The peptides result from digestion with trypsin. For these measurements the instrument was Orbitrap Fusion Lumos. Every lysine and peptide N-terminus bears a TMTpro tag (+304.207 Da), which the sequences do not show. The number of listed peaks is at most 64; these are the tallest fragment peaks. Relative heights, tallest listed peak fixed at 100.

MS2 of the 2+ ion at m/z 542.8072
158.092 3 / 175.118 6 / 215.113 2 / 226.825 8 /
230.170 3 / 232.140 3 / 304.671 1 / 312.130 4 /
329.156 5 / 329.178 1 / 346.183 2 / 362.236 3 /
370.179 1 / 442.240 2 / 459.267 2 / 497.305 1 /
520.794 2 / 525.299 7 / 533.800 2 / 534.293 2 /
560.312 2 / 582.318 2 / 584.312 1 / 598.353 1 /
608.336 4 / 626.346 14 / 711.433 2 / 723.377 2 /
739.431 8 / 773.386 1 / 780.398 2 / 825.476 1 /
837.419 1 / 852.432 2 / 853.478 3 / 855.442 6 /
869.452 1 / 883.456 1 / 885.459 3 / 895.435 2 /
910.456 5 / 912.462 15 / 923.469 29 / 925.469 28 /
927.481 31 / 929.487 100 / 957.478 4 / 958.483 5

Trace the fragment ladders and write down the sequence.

A precursor at m/z 542.8072 with charge 2+ means a neutral mass of 1083.600 Da.

The y series is read from the C-terminus and starts from water plus a proton (19.018):
y1 175.118: +156.100 = R
y2 232.140: +57.022 = G
y3 346.183: +114.043 = N
y4 459.267: +113.084 = L/I
y5 560.312: +101.045 = T
y6 723.377: +163.065 = Y
Subtracting the last y ion from MH+: 361.23 = G with the terminal +304.21

Start at 1.007 (a proton) and follow the b series from the N-terminus:
b1 362.236: +361.229 = G with the terminal +304.21
b2 525.299: +163.063 = Y
b3 626.346: +101.047 = T
b4 739.431: +113.085 = L/I
b5 853.478: +114.047 = N
Interval from the last b ion to the full peptide (MH+ less H2O): 213.12 = tentatively G + R, or N + V, order unknown

Peptide: GYTLNGR | calculated mass: 1083.600 Da. Note that the steps do not separate L from I.

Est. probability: 0.99
Annotated peaks:
mz,ion
158.092,y1-NH3
175.118,y1
215.113,y2-NH3
232.140,y2
329.156,y3-NH3
346.183,y3
362.236,b1
442.240,y4-NH3
459.267,y4
497.305,a2
525.299,b2
533.800,p-H2O++
534.293,p-NH3++
560.312,y5
598.353,a3
608.336,b3-H2O
626.346,b3
711.433,a4
723.377,y6
739.431,b4
825.476,a5
853.478,b5